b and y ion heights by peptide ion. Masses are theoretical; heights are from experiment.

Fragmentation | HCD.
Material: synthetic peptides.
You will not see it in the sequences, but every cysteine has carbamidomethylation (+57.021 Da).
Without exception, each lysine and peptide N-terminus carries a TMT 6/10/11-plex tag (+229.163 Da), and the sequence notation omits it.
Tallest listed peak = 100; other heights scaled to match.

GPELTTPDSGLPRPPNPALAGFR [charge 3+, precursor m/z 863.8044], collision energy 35
175.119[14%] (y1)
287.192[12%] (b1)
379.209[2%] (y3)
384.244[1%] (b2)
423.235[1%] (y8++)
450.246[3%] (y4)
471.761[1%] (y9++)
513.287[16%] (b3)
520.288[15%] (y10++)
563.330[1%] (y5)
626.371[11%] (b4)
646.865[7%] (y12++)
703.407[3%] (y13++)
727.419[10%] (b5)
731.420[8%] (y7)
731.917[2%] (y14++)
775.434[100%] (y15++)
775.922[76%] (b13++)
824.449[2%] (b14++)
828.466[21%] (b6)
832.947[1%] (y16++)
845.463[3%] (y8)
872.975[1%] (b15++)
881.473[11%] (y17++)
929.997[9%] (b16++)
931.997[4%] (y18++)
942.516[5%] (y9)
978.523[1%] (b17++)
982.521[9%] (y19++)
1014.042[8%] (b18++)
1039.063[11%] (y20++)
1039.568[50%] (y10)
1040.546[46%] (b8)
1070.584[5%] (b19++)
1103.584[2%] (y21++)
1106.102[4%] (b20++)
1127.578[1%] (b9)
1134.613[6%] (b21++)
1152.111[12%] (y22++)
1184.600[12%] (b10)
1208.147[11%] (b22++)
1297.684[7%] (b11)
1394.736[1%] (b12)
1549.860[1%] (y15)
1550.838[1%] (b13)
1744.943[2%] (b15)

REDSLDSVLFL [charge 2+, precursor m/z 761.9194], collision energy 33
132.102[1%] (y1)
279.170[25%] (y2)
392.254[2%] (y3)
473.246[37%] (b6++)
516.762[26%] (b7++)
566.296[61%] (b8++)
622.838[100%] (b9++)
630.341[7%] (b3)
696.372[32%] (b10++)
945.484[6%] (b6)
1032.516[5%] (b7)
1131.584[12%] (b8)
1244.668[14%] (b9)

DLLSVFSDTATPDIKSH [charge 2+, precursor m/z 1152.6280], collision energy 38
156.077[11%] (y1)
243.109[4%] (y2)
345.197[86%] (b1)
458.281[86%] (b2)
571.365[85%] (b3)
600.367[40%] (y3)
658.397[100%] (b4)
713.451[59%] (y4)
757.466[52%] (b5)
828.478[5%] (y5)
904.534[31%] (b6)
925.530[72%] (y6)
991.566[11%] (b7)
1026.578[19%] (y7)
1031.577[16%] (b15++)
1075.093[8%] (b16++)
1097.615[10%] (y8)
1106.593[33%] (b8)
1198.663[17%] (y9)
1207.641[11%] (b9)
1278.678[8%] (b10)
1379.726[12%] (b11)
1400.722[11%] (y11)
1547.790[13%] (y12)
1591.805[4%] (b13)
1646.859[2%] (y13)
1733.891[4%] (y14)

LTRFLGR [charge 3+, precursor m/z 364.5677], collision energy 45
175.119[100%] (y1)
232.140[66%] (y2)
300.705[30%] (b3++)
324.701[3%] (y5++)
343.254[79%] (b1)
345.224[54%] (y3)
374.239[2%] (b4++)
375.224[6%] (y6++)
444.302[24%] (b2)
492.293[46%] (y4)

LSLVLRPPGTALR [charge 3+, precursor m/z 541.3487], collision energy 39
175.119[72%] (y1)
288.203[2%] (y2)
307.685[9%] (y6++)
343.254[17%] (b1)
356.211[36%] (y7++)
359.240[3%] (y3)
430.286[19%] (b2)
434.262[3%] (y8++)
456.316[69%] (b6++)
460.288[2%] (y4)
490.804[4%] (y9++)
504.842[2%] (b7++)
517.309[10%] (y5)
540.338[5%] (y10++)
543.370[52%] (b3)
581.879[6%] (b9++)
596.880[5%] (y11++)
614.362[33%] (y6)
632.403[24%] (b10++)
640.396[27%] (y12++)
642.439[58%] (b4)
667.922[42%] (b11++)
711.415[100%] (y7)
724.464[22%] (b12++)
755.523[17%] (b5)
911.624[2%] (b6)
1263.799[4%] (b10)
1334.836[1%] (b11)

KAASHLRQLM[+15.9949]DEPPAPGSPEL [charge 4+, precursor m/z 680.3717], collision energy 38
132.102[3%] (y1)
261.145[7%] (y2)
294.218[4%] (b1++)
329.736[3%] (b2++)
358.197[99%] (y3)
365.255[5%] (b3++)
408.264[2%] (b7+++)
408.771[4%] (b4++)
445.229[7%] (y4)
450.951[2%] (b8+++)
477.300[7%] (b5++)
488.645[3%] (b9+++)
533.842[5%] (b6++)
537.657[3%] (b10+++)
575.999[90%] (b11+++)
587.428[6%] (b1)
599.304[35%] (y6)
611.893[6%] (b7++)
619.014[100%] (b12+++)
651.364[81%] (b13+++)
658.465[2%] (b2)
675.922[3%] (b8++)
683.715[6%] (b14+++)
707.394[11%] (b15+++)
729.502[2%] (b3)
732.464[6%] (b9++)
805.982[5%] (b10++)
863.495[31%] (b11++)
928.017[38%] (b12++)
976.543[4%] (b13++)
1060.588[8%] (b15++)

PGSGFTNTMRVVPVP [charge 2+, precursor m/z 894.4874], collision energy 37
116.071[20%] (y1)
215.139[6%] (y2)
312.192[16%] (y3)
384.244[29%] (b2)
411.260[6%] (y4)
471.276[21%] (b3)
528.298[19%] (b4)
639.827[100%] (b10++)
675.366[83%] (b5)
689.361[55%] (b11++)
738.895[95%] (b12++)
776.414[25%] (b6)
787.422[53%] (b13++)
797.470[9%] (y7)
836.956[88%] (b14++)
890.457[27%] (b7)
898.518[7%] (y8)
991.505[28%] (b8)
1012.561[14%] (y9)
1113.609[14%] (y10)
1122.545[10%] (b9)
1260.677[9%] (y11)
1317.698[15%] (y12)
1404.730[10%] (y13)
1461.752[18%] (y14)
1476.783[11%] (b12)